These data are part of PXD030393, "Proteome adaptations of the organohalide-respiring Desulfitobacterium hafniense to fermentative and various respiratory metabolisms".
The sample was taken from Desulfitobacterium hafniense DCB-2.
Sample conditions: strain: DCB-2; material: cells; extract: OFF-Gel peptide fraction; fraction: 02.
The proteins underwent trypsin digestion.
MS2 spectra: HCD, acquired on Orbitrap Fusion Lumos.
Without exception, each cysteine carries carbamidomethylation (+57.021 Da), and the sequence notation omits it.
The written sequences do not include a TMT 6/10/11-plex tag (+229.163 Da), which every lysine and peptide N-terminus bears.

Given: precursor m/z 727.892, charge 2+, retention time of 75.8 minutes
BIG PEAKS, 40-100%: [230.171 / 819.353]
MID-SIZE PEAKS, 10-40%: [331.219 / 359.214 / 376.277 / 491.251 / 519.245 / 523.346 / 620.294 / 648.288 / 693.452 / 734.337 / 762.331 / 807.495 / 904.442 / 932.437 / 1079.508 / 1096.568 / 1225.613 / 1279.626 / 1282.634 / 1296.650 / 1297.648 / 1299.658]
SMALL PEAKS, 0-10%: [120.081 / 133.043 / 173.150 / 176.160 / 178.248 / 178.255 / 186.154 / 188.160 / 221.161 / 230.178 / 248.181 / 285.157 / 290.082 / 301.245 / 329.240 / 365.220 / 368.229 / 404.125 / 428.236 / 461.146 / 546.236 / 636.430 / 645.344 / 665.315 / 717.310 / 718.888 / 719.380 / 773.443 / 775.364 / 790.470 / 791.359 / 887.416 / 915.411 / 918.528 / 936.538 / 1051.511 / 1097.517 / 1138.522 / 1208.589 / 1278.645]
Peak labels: F immonium at 120.08, C(cam) immonium at 133.04, tag ion at 230.17, int NGL at 285.16, int CE at 290.08, a1 at 331.22, b1 at 359.21, y1 at 376.28, int CEN at 404.13, int CENG at 461.15, a2 at 491.25, b2 at 519.25, y2 at 523.35, a3 at 620.29, y3 at 636.43, b3 at 648.29, y4 at 693.45, precursor-H2O++ at 718.89, precursor-NH3++ at 719.38, a4 at 734.34, b4 at 762.33, y5-NH3 at 790.47, a5 at 791.36, y5 at 807.50, b5 at 819.35, a6 at 904.44, b6-NH3 at 915.41, y6-H2O at 918.53, b6 at 932.44, y6 at 936.54, a7 at 1051.51, b7 at 1079.51, y7 at 1096.57
Proposed sequence: ECENGLFK
ID confidence: 99%
Chemical formula: C58[13C]8H105N13[15N]2O19S
Theoretical neutral mass: 1453.7641 Da
Share of listed intensity explained: 71%
Protein: Transcriptional regulator, LysR family (Dhaf_0263, B8G0R2)
Residues: 252-259
Order not shown by the fragments: none